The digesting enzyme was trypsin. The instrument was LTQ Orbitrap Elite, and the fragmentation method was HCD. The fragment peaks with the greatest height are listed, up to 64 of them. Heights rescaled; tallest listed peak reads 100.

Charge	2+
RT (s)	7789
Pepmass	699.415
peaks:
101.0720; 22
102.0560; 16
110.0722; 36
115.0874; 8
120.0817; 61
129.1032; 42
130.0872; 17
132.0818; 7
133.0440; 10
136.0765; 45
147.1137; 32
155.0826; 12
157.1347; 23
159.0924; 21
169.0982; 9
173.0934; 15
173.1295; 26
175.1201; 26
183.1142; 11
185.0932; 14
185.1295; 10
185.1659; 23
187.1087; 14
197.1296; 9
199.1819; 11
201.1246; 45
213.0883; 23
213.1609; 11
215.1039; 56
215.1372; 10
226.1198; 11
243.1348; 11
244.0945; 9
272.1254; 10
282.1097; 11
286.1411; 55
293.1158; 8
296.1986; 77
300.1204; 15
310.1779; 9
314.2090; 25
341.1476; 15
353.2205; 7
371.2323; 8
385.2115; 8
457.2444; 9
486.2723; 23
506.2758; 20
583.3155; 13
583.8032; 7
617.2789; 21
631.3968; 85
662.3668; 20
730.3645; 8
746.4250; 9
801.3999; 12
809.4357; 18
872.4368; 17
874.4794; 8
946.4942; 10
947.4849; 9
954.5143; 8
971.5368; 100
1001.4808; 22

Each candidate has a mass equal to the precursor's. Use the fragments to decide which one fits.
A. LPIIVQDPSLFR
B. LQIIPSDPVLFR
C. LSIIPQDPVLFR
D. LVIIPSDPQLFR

The answer is C. Series b and y, matched ions: 1 for A, 3 for B, 8 for C and 2 for D.

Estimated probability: 99%
Identified fragments: {"971.54": "y_8", "631.40": "y_5", "296.20": "b_3-H2O", "120.08": "Imm-F", "201.12": "b_2", "175.12": "y_1", "173.13": "a_2", "314.21": "b_3", "486.27": "y_8++", "101.07": "Imm-Q", "341.15": "int PQD", "183.11": "b_2-H2O", "746.43": "y_6", "874.48": "y_7", "954.51": "y_8-NH3"}
Likely also present: VDAIEAAIC[+57.0215]FYK, 2+, precursor 700.35. Ions: y_1 147.11, b_2 215.10, b_3 286.14, y_2 310.18, y_3 457.24, y_4 617.28, y_5 730.36, y_6 801.40, y_7 872.44, y_8 1001.48